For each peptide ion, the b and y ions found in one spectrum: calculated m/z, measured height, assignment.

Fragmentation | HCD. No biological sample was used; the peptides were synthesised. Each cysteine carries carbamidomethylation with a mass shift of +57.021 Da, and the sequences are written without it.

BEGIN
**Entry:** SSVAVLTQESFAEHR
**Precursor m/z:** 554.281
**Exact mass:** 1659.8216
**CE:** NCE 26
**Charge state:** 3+
#M/Z,rel. int.,Ion
175.0713,16,b2
175.1190,4,y1
274.1397,13,b3
312.1779,7,y2
345.1768,15,b4
373.6826,1,y6^2
438.2039,2,y7^2
441.2205,6,y3
444.2453,5,b5
502.2332,7,y8^2
512.2576,9,y4
552.7571,42,y9^2
609.2991,56,y10^2
658.8333,56,y11^2
659.3260,40,y5
694.3519,100,y12^2
743.8860,32,y13^2
746.3580,17,y6
787.4021,5,y14^2
875.4006,16,y7
1003.4592,9,y8
1104.5068,12,y9
1217.5909,4,y10
END

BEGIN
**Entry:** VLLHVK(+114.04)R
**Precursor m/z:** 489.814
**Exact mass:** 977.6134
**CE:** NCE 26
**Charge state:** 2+
#M/Z,rel. int.,Ion
175.1190,7,y1
213.1598,47,b2
326.2438,6,b3
327.1957,62,y4^2
383.7378,100,y5^2
417.2568,21,y2
440.2798,44,y6^2
463.3027,13,b4
516.3253,46,y3
562.3712,6,b5
653.3842,72,y4
766.4683,66,y5
804.5090,4,b6
879.5523,5,y6
END

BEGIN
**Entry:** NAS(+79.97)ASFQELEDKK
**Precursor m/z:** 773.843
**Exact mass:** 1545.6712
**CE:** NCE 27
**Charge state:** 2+
#M/Z,rel. int.,Ion
147.1128,23,y1
186.0873,36,b2
275.2078,70,y2
353.0857,19,b3
390.2347,32,y3
424.1228,4,b4
511.1548,7,b5
518.7691,8,y8^2
519.2773,36,y4
562.2852,12,y9^2
597.8037,50,y10^2
681.3029,46,y11^2
761.4039,36,y6
786.2818,5,b7
889.4625,36,y7
915.3244,5,b8
1036.5310,51,y8
1123.5630,84,y9
1157.4510,6,b10
1194.6001,100,y10
1272.4780,8,b11
1361.5985,12,y11
1400.5730,3,b12
END

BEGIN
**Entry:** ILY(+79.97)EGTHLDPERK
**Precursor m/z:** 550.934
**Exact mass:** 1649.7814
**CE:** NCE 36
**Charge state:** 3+
#M/Z,rel. int.,Ion
147.1128,38,y1
227.1754,9,b2
303.2139,9,y2
447.7432,10,y7^2
526.7778,9,y9^2
529.3093,100,y4
591.2991,10,y10^2
644.3362,17,y5
712.8139,26,y11^2
757.4203,16,y6
769.3560,23,y12^2
894.4792,10,y7
1052.5483,4,y9
END

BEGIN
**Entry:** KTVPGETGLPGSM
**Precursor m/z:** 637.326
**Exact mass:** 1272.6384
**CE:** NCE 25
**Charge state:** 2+
#M/Z,rel. int.,Ion
150.0583,7,y1
237.0903,10,y2
294.1118,2,y3
329.2183,19,b3
391.1646,100,y4
442.2478,1,b9^2
490.7742,2,b10^2
504.2487,2,y5
562.8010,4,b12^2
612.3351,3,b6
662.3178,2,y7
713.3828,2,b7
770.4043,3,b8
883.4883,77,b9
945.4346,21,y10
1037.5626,4,b11
1124.5946,4,b12
END

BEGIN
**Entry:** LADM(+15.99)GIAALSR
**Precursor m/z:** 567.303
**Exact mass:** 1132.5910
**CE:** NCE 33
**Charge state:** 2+
#M/Z,rel. int.,Ion
175.1190,13,y1
185.1284,19,b2
262.1510,13,y2
300.1554,23,b3
375.2350,12,y3
417.7287,4,y8^2
446.2722,29,y4
447.1908,4,b4
475.2422,4,y9^2
504.2122,9,b5
510.7608,2,y10^2
517.3093,100,y5
617.2963,2,b6
630.3933,20,y6
687.4148,93,y7
834.4502,18,y8
949.4772,28,y9
1020.5143,15,y10
END

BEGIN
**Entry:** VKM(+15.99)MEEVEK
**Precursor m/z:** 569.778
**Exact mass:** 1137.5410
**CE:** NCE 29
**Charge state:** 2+
#M/Z,rel. int.,Ion
147.1128,19,y1
228.1707,36,b2
276.1554,11,y2
456.1961,4,y7^2
504.2664,10,y4
520.2436,84,y8^2
633.3090,10,y5
635.2891,4,b5
764.3495,35,y6
863.4001,7,b7
911.3849,100,y7
992.4427,7,b8
1039.4799,4,y8
END

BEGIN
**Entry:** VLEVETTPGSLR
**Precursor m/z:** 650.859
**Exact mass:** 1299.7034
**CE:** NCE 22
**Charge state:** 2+
#M/Z,rel. int.,Ion
175.1190,3,y1
213.1598,66,b2
288.2030,3,y2
342.2024,73,b3
375.2350,2,y3
430.7273,1,y8^2
432.2565,3,y4
441.2708,37,b4
480.2614,4,y9^2
529.3093,100,y5
544.7828,35,y10^2
570.3134,29,b5
601.3248,13,y11^2
630.3569,41,y6
671.3610,12,b6
731.4046,65,y7
772.4087,12,b7
860.4472,75,y8
959.5156,45,y9
1088.5582,40,y10
1201.6423,1,y11
END

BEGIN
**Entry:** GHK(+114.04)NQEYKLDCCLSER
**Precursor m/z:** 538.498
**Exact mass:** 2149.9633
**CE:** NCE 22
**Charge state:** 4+
#M/Z,rel. int.,Ion
175.1190,4,y1
195.0876,4,b2
196.1004,3,y3^2
252.6425,8,y4^2
276.1379,2,b4^2
304.1616,8,y2
332.6578,5,y5^2
340.1672,9,b5^2
391.1936,100,y3
404.6884,14,b6^2
412.6731,4,y6^2
443.2178,3,b10^3
496.5614,11,b11^3
504.2776,40,y4
534.2413,44,y12^3
549.9049,12,b12^3
551.2685,3,b4
587.5996,6,b13^3
590.7761,5,y9^2
616.6103,3,b14^3
652.9683,3,y14^3
664.3083,18,y5
672.3077,35,y10^2
698.6545,3,y15^3
736.8290,20,y11^2
744.3384,23,b11^2
800.8583,3,y12^2
824.3389,37,y6
880.8958,4,b13^2
1052.4500,3,y8
END